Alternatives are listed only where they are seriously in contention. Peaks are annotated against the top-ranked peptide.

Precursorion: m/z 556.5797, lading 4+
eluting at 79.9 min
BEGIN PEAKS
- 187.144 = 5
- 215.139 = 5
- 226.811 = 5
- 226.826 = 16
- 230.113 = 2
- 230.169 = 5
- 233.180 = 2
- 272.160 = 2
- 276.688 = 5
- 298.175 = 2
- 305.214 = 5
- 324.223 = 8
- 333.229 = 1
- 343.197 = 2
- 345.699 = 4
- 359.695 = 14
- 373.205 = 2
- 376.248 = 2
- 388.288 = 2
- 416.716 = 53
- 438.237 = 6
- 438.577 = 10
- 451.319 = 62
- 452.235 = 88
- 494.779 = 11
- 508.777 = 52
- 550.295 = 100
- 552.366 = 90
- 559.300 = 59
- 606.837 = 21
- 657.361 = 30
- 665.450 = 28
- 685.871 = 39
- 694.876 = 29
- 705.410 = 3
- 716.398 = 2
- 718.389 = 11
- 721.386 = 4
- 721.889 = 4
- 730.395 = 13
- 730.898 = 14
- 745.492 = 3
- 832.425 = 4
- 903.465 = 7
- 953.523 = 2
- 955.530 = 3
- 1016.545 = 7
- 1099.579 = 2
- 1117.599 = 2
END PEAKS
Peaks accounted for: 187.144 -> int. LT-CO, 215.139 -> int. LT, 230.113 -> int. TGA, 272.160 -> int. LTG, 276.688 -> y2(2+), 305.214 -> whole tag, 324.223 -> y3-H2O(2+), 333.229 -> y3(2+), 343.197 -> int. LTGA, 359.695 -> b3(2+), 373.205 -> int. TLTG, 416.716 -> b4(2+), 451.319 -> y1, 452.235 -> b5(2+), 508.777 -> b6(2+), 550.295 -> b7-H2O(2+), 552.366 -> y2, 559.300 -> b7(2+), 606.837 -> b8-H2O(2+), 657.361 -> b9-H2O(2+), 665.450 -> y3, 685.871 -> b10-H2O(2+), 694.876 -> b10(2+), 718.389 -> b3, 721.386 -> b11-H2O(2+), 721.889 -> b11-H2O(2+) isotope, 730.395 -> b11(2+), 730.898 -> b11(2+) isotope, 832.425 -> b4, 903.465 -> b5, 1016.545 -> b6, 1099.579 -> b7-H2O, 1117.599 -> b7
Suggested sequence: (+304.21)-EFHNALTLTGAVLTK(+304.21)
ID confidence: 99%
Not ruled out: -
PTMs: a TMTpro tag on the N-terminus and a TMTpro tag on K15; Explained intensity: 91%; Cleavages seen: 10 of 14; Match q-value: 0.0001; Observed mass: 2222.290 Da

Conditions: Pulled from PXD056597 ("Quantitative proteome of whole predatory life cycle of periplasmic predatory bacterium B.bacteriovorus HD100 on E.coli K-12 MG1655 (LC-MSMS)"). Organism: Bdellovibrio bacteriovorus HD100. Sample conditions: strain: HD100 and K-12 MG1655; material: cell pellet; genotype: wild type; medium: Ca/HEPES buffer. Enzyme used for proteolysis: trypsin. The instrument was Orbitrap Fusion Lumos.